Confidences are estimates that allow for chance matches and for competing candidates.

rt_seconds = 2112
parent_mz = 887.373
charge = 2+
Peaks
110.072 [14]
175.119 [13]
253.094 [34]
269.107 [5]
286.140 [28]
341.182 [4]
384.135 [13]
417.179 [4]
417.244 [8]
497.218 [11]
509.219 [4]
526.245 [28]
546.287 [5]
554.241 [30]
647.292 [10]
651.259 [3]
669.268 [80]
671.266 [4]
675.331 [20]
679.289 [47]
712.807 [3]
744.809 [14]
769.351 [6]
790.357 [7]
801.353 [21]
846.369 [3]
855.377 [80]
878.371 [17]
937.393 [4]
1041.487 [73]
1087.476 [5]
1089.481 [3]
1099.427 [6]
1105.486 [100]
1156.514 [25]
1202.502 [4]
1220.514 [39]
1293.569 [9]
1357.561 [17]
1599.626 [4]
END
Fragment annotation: 110.07 -> immonium H, 175.12 -> y1, 253.09 -> int HD, 269.11 -> int MH, 286.14 -> b3, 384.14 -> int MHD, 417.18 -> b4, 417.24 -> y3, 497.22 -> int DLMH, 526.25 -> a5, 546.29 -> y4, 554.24 -> b5, 647.29 -> y11-CH4SO(2+), 651.26 -> b6-H2O, 669.27 -> b6, 675.33 -> y5, 679.29 -> y11(2+), 712.81 -> y12-CH4SO(2+), 744.81 -> y12(2+), 769.35 -> y13-CH4SO(2+), 790.36 -> y6, 801.35 -> y13(2+), 855.38 -> p-CH4SO(2+), 878.37 -> p-H2O(2+), 937.39 -> y7, 1041.49 -> y9-CH4SO, 1087.48 -> y9-H2O, 1099.43 -> b10, 1105.49 -> y9, 1156.51 -> y10-CH4SO, 1202.50 -> y10-H2O, 1220.51 -> y10, 1293.57 -> y11-CH4SO, 1357.56 -> y11, 1599.63 -> b14
Candidate sequences:
1. GDLMHDPAM(+15.99)DEELER (prob. 99%)
Modified residues: oxidation on M9
Monoisotopic mass: 1772.7346 Da
Explained intensity: 98%
Bonds covered: 11 of 14
Observed mass: 1772.731 Da
Residues the ladder does not order: G1-D2, P7-A8, L13-E14

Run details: Taxon: Homo sapiens. Proteins were cut into peptides with trypsin. Fragmentation mode: HCD.